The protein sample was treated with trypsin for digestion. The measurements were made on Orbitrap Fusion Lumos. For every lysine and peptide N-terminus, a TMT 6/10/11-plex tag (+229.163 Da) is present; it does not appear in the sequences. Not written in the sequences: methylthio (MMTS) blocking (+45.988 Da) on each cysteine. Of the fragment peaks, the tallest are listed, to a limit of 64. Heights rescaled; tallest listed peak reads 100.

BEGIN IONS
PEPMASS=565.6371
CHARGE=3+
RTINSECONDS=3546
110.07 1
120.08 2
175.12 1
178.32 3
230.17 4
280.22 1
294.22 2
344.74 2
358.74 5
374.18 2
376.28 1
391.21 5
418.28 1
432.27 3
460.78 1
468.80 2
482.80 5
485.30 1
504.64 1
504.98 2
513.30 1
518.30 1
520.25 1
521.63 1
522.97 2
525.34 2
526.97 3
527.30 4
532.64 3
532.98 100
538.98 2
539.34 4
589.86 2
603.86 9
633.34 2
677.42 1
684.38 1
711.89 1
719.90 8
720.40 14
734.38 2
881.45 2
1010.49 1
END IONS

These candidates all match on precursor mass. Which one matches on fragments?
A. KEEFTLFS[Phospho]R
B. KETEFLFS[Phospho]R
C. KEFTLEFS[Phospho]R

C, peptide KEFTLEFS[Phospho]R.

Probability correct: 0.99
Interpreted peaks:
  120.08 F immonium
  175.12 y1
  230.17 whole tag
  294.22 b1(2+)
  358.74 b2(2+)
  391.21 y3-H3PO4
  432.27 b3(2+)
  482.80 b4(2+)
  520.25 y4-H3PO4
  532.98 precursor-H3PO4(3+)
  539.34 b5(2+)
  603.86 b6(2+)
  633.34 y5-H3PO4
  734.38 y6-H3PO4
  881.45 y7-H3PO4
  1010.49 y8-H3PO4